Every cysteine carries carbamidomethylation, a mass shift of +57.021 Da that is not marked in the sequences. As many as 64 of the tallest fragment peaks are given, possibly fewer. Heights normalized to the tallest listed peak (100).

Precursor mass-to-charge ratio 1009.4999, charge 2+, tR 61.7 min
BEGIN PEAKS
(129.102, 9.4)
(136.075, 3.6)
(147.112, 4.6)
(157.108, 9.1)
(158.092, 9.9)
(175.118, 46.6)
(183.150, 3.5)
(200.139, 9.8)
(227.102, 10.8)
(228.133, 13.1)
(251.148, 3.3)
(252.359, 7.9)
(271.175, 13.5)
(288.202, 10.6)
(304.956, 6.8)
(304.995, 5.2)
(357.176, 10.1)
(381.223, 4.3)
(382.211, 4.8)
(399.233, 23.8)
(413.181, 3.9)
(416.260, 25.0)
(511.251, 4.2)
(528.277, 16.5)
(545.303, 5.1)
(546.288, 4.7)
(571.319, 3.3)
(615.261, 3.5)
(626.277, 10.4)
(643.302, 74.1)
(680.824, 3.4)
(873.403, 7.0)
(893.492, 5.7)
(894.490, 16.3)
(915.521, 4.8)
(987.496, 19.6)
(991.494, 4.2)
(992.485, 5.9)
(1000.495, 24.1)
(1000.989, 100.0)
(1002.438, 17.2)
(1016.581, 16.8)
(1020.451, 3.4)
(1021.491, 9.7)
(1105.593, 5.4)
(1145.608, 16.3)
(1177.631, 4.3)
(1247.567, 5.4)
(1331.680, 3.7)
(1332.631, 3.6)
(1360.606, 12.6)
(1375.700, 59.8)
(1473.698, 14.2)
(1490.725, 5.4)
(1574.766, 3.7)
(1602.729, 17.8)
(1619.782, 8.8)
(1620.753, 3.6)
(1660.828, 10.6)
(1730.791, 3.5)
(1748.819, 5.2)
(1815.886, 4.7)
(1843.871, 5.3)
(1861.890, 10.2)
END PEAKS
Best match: RLEEDTEETSGLLEQLR
Confidence in the match: 0.99
Close rivals: none in contention
Modified residues: none
Molecular formula: C83H140N24O34
Calculated monoisotopic mass: 2016.9964 Da
Explained intensity: 75%
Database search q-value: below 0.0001
Organism: Mus musculus
Precursor neutral mass: 2016.985 Da
Annotation:
m/z 157.108: y1-H2O
m/z 158.092: y1-NH3
m/z 175.118: y1
m/z 271.175: y2-NH3
m/z 288.202: y2
m/z 381.223: b3-H2O
m/z 382.211: b3-NH3
m/z 399.233: b3
m/z 416.260: y3
m/z 511.251: b4-NH3
m/z 528.277: b4
m/z 545.303: y4
m/z 615.261: b11-H2O 2+
m/z 626.277: b5-NH3
m/z 643.302: b5
m/z 680.824: b12 2+
m/z 873.403: b7
m/z 915.521: y8
m/z 1000.495: prec-H2O 2+
m/z 1000.989: prec-NH3 2+
m/z 1002.438: b8
m/z 1016.581: y9
m/z 1145.608: y10
m/z 1332.631: a12
m/z 1360.606: b12
m/z 1375.700: y12
m/z 1473.698: b13
m/z 1490.725: y13
m/z 1602.729: b14
m/z 1619.782: y14
m/z 1730.791: b15
m/z 1748.819: y15
m/z 1815.886: a16
m/z 1843.871: b16
m/z 1861.890: y16

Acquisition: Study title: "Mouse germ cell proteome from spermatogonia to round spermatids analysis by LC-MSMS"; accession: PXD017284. The material is from Mus musculus. The sample: material: male germ cells; fraction: fraction 1. Proteins were subjected to digestion with trypsin. Precursors were fragmented using HCD; instrument: Q Exactive HF.